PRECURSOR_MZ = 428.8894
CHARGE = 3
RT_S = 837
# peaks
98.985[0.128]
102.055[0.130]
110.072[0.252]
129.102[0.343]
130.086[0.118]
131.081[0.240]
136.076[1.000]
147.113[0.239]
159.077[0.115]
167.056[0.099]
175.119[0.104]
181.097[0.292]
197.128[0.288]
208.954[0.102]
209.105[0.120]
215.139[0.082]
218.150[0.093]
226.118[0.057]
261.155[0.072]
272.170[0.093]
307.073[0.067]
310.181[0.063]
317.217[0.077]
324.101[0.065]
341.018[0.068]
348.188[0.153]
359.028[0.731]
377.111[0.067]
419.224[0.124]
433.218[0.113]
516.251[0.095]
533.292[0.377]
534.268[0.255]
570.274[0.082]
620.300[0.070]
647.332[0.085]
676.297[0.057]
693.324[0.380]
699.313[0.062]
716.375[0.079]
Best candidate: EIAHTISNSANK
Chance of being right: 90%
Competing matches: none
Modified residues: none
Formula: C53H89N17O20
Calculated mass: 1283.6470 Da
Precursor mass error: -0.5 ppm
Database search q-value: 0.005
Observed mass: 1283.646 Da
Order not fixed by the main ion series: E1-H4, T5-I6, S7-N8, S9-A10
Fragment ions: 147.113: y1 +K | 261.155: y2 +N | 131.081: y2++ | 419.224: y4 +SA | 620.300: y6 +SN | 226.118: b4++ | 129.102: y1-H2O | 130.086: y1-NH3 | 433.218: b4-H2O | 534.268: b5-H2O | 102.055: a1 | 215.139: a2 | 110.072: immonium H

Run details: Proteolytic enzyme: trypsin. Run on Q Exactive HF.